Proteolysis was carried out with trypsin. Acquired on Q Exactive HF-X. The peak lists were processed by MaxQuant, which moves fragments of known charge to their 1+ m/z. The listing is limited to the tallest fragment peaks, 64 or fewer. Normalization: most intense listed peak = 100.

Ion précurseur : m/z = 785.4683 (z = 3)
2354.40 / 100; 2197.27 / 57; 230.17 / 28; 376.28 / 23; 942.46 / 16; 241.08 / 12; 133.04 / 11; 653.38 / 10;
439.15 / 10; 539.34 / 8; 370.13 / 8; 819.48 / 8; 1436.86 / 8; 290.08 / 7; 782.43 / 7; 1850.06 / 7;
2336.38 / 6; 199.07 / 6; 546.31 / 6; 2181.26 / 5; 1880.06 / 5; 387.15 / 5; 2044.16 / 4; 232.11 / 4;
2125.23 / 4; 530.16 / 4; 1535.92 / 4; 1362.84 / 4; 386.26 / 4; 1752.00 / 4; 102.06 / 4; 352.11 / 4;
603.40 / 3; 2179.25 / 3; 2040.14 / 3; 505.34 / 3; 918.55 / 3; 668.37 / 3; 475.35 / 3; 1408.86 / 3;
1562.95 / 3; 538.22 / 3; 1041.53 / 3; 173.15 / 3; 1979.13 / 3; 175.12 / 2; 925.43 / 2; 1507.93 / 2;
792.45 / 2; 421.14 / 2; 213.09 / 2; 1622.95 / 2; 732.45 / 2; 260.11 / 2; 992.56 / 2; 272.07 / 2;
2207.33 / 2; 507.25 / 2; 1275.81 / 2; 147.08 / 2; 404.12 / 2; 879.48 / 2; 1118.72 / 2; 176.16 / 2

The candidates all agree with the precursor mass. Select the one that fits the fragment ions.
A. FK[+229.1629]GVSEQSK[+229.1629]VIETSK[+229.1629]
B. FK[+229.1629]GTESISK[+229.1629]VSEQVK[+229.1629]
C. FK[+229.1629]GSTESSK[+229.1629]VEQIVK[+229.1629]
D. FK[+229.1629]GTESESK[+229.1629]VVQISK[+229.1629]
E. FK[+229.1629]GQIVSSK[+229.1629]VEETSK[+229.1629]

(B)
Matching the b and y ions to the spectrum gives 5 for A, 21 for B, 8 for C, 8 for D and 5 for E.

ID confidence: firm, 99%
Interpreted peaks: [(376.28, "y1 +K[+229.1629]"), (475.35, "y2 +V"), (603.40, "y3 +Q"), (732.45, "y4 +E"), (819.48, "y5 +S"), (918.55, "y6 +V"), (1275.81, "y7 +K[+229.1629]"), (1362.84, "y8 +S"), (1562.95, "y10 +SI"), (1850.06, "y13 +GTE"), (2207.33, "y14 +K[+229.1629]"), (505.34, "b2 +FK[+229.1629]"), (792.45, "b5 +GTE"), (879.48, "b6 +S"), (992.56, "b7 +I"), (1436.86, "b9 +SK[+229.1629]"), (1535.92, "b10 +V"), (1622.95, "b11 +S"), (1752.00, "b12 +E"), (1880.06, "b13 +Q"), (1979.13, "b14 +V"), (1408.86, "a9"), (1507.93, "a10"), (2354.40, "p"), (102.06, "immonium E"), (230.17, "cleaved tag")]